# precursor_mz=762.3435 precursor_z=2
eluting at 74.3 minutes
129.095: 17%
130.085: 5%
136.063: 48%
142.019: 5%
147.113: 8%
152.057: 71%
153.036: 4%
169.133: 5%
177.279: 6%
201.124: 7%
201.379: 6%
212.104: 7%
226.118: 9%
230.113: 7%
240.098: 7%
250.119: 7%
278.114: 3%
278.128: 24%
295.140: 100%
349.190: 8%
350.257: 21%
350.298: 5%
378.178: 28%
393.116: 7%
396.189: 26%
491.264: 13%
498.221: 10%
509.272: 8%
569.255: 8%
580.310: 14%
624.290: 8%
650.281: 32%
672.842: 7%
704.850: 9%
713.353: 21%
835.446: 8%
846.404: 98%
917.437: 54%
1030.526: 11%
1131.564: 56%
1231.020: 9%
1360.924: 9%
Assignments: b_3-H3PO4 = 295.140, y_8 = 846.404, y_11 = 1131.564, y_9 = 917.437, y_6 = 650.281, b_4-H3PO4 = 396.189, precursor-H3PO4^2+ = 713.353, b_6-H3PO4 = 580.310, y_10 = 1030.526, internal-PVGED = 498.221, internal-PQ = 226.118, y_1 = 147.113, internal-PVGEDA = 569.255, y_3 = 349.190, b_5-H3PO4 = 509.272, b_3 = 393.116, internal-QT-H2O = 212.104, internal-QT = 230.113, y_1-NH3 = 130.085
Candidates:
1. S[Phospho]PQTLAPVGEDAMK, very strong
PTMs: phosphorylation on S1
Elemental formula: C61H103N16O25PS
Mass error: -0.9 ppm
Cleavages seen: 7 of 13
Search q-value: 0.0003
Species: Homo sapiens
Residues the ladder does not order: S1-Q3, P7-V8, G9-D11, A12-M13

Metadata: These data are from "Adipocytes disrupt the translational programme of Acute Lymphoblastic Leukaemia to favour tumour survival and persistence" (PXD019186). Derived from Homo sapiens. The protease used was trypsin. The instrument was Q Exactive.